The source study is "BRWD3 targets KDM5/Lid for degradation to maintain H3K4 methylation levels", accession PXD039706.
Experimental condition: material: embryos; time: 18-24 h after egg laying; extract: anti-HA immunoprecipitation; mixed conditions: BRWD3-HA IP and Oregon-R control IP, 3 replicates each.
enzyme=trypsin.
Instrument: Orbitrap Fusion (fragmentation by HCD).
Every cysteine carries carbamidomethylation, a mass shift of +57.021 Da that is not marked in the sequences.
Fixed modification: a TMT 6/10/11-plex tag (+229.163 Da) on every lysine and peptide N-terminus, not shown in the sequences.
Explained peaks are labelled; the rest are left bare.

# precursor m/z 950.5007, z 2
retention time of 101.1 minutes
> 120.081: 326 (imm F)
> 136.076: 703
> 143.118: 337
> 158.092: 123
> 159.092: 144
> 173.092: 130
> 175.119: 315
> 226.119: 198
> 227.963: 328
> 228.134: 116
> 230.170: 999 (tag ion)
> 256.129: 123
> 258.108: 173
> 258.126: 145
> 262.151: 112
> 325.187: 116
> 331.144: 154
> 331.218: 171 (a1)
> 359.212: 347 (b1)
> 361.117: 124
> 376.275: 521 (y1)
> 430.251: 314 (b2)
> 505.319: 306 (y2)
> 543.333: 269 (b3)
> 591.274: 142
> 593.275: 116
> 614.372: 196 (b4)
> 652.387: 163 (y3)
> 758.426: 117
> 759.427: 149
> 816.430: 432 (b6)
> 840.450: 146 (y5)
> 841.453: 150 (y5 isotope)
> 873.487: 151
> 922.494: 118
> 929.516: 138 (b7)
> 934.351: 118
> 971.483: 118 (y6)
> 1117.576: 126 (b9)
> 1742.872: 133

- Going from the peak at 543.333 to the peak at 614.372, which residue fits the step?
  The distance between the peaks is 71.039, which fits the residue mass of alanine (A), 71.037.

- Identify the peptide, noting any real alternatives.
  1) EALASDLMGMFEK (prob. 99%)

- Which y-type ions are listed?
  y1, y2, y3, y5 and y6.

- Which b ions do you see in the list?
  b1, b2, b3, b4, b6, b7 and b9.

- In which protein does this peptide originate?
  Rab GDP dissociation inhibitor (Gdi, Q9VLB7), residues 124 to 136.

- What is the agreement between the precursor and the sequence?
  The theoretical m/z is 950.5017, which gives an error of -1.0 ppm.